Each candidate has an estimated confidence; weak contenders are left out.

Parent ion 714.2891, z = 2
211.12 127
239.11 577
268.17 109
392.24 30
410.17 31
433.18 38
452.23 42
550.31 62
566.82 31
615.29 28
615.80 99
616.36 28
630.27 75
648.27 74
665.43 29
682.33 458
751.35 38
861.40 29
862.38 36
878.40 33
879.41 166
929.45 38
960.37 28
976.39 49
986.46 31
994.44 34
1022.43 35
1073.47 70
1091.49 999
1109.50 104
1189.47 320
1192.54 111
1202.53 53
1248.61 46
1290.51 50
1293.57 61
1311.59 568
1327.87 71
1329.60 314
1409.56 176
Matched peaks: 268.17 [y2 +SR[Label:13C(6)]]; 682.33 [y6]; 1189.47 [y10]; 1290.51 [y11 +T]; 239.11 [b2 +HT]; 751.35 [y7-H3PO4]; 879.41 [y8-H3PO4]; 960.37 [y8-NH3]; 994.44 [y9-H3PO4]; 1091.49 [y10-H3PO4]; 1192.54 [y11-H3PO4]; 433.18 [b4-H2O]; 648.27 [b6-H3PO4]; 211.12 [a2]
First choice: HTPDQS[Phospho]PGMESR[Label:13C(6)]
ID confidence: very strong
Modified residues: phosphorylation on S6 and a heavy SILAC label on R12
Chemical formula: C47[13C]6H85N18O24PS
Precursor mass error: -0.5 ppm
Bonds covered: 4 of 11
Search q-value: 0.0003
Protein: G protein-regulated inducer of neurite outgrowth 1 (GPRIN1, Q7Z2K8)
Residues: 59-70
Species: Homo sapiens
Residues the ladder does not order: P3-S6, P7-E10, S11-R12

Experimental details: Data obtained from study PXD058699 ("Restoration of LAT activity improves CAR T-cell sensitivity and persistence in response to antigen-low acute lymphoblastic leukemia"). Sample species: Homo sapiens. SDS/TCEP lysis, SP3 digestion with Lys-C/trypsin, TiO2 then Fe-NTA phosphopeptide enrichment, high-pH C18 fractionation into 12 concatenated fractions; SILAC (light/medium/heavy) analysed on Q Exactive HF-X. Proteins were subjected to digestion with trypsin. Instrument of acquisition: Q Exactive HF-X. Charge deconvolution was applied to those fragments whose charge was readable.